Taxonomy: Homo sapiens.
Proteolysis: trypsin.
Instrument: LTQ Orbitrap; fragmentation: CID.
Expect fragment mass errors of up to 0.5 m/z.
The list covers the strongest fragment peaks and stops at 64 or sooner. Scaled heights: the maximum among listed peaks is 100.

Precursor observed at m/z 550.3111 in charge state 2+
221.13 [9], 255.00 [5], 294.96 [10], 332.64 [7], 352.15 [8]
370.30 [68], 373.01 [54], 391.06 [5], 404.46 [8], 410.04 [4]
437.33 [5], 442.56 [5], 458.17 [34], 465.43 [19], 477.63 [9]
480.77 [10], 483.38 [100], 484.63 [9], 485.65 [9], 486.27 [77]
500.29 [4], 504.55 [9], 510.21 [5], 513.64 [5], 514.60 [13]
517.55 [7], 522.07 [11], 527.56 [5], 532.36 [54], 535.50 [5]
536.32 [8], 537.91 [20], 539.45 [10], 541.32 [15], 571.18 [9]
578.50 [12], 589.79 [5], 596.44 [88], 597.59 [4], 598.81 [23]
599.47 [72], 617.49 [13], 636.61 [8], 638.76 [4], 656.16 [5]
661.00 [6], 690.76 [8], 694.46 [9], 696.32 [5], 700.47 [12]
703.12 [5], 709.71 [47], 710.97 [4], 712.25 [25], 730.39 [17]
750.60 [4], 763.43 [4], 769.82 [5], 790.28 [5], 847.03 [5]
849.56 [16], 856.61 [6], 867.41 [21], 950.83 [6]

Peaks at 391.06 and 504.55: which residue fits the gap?
A gap of 113.49 fits leucine or isoleucine (L/I), residue mass 113.08.

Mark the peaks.
y3 +HTL (370.30), y4 +L (483.38), y5 +L (596.44), y6 +L (709.71), y7 +F (856.61), b4 (391.06), b5 +L (504.55), b6 +L (617.49), b7 +L (730.39), b8 +H (867.41), y4-H2O (465.43), y5-H2O (578.50), b6-H2O (599.47), b8-H2O (849.56), b5-H2O or y9++ (486.27), precursor-H2O++ (541.32), y5 iso1 (597.59)

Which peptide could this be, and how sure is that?
  EGGFLLLHTL (confidence 0.99)

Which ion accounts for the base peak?
m/z 483.38, ion y4, the last 4 residues (LHTL), charge 1+.

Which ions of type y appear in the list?
y3, y4, y5, y6 and y7.

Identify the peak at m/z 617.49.
The peak at m/z 617.49 is assigned to b6, which represents the first 6 residues (EGGFLL), charge 1+.